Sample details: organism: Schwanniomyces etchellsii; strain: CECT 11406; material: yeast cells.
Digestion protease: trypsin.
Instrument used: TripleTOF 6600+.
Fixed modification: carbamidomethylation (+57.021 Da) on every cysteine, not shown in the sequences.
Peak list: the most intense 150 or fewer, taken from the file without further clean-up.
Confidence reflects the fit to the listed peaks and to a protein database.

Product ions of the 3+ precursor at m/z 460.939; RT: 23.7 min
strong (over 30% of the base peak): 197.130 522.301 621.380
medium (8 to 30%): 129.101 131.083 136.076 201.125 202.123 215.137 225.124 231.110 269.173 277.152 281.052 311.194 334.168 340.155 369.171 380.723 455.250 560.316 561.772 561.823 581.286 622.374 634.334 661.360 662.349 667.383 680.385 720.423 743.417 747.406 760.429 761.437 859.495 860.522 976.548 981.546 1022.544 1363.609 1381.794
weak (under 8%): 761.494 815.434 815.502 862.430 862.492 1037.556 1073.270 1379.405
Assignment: SAIKFNVVYLAR (0.90)
Modified residues: none; Elemental formula: C65H105N17O16; Calculated mass: 1379.7925 Da; Bonds covered: 5 of 11; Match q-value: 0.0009; Measured neutral mass: 1379.795 Da
Fragment annotation: 522.301 y4+ | 621.380 y5+ +V | 311.194 y5++ | 720.423 y6+ +V | 981.546 y8+ +FN | 661.360 b6+ | 760.429 b7+ +V | 380.723 b7++ | 859.495 b8+ +V | 1022.544 b9+ +Y | 743.417 b7-NH3+ | 131.083 a2+ | 136.076 Y immonium | 761.437 b7+ iso1